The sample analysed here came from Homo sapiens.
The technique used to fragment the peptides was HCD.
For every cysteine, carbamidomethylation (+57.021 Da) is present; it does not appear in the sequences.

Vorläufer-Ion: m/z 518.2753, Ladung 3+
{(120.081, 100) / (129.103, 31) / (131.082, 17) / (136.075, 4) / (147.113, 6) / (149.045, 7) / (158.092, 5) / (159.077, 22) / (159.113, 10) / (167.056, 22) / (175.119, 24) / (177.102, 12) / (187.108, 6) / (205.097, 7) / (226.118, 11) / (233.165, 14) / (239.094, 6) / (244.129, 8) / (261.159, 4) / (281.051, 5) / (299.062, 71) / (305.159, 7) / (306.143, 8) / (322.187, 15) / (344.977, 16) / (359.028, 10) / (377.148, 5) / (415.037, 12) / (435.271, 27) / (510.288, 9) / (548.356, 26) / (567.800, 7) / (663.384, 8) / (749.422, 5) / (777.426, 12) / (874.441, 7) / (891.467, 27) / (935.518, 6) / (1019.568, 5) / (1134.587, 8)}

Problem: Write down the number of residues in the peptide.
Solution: It contains 13 residues.

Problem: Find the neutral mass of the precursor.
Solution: Subtract 1.00728 from the m/z and multiply the result by 3: 1551.804 Da.

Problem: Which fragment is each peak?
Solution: y1 at 175.119, y2 at 322.187, y3 at 435.271, y4 at 548.356, y5 at 663.384, y6 at 777.426, y7 at 891.467, y8 at 1019.568, y8^2+ at 510.288, y9 at 1134.587, y9^2+ at 567.800, b2 at 159.077, b3 at 306.143, y1-17 at 158.092, y2-17 at 305.159, y7-17 at 874.441, a2 at 131.082, int GF-28 at 177.102, int GF at 205.097, int FL-28 at 233.165, int DK at 244.129, int FL at 261.159, imm(F) at 120.081

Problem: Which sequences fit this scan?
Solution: TGFLDKNNDLLFR [99%]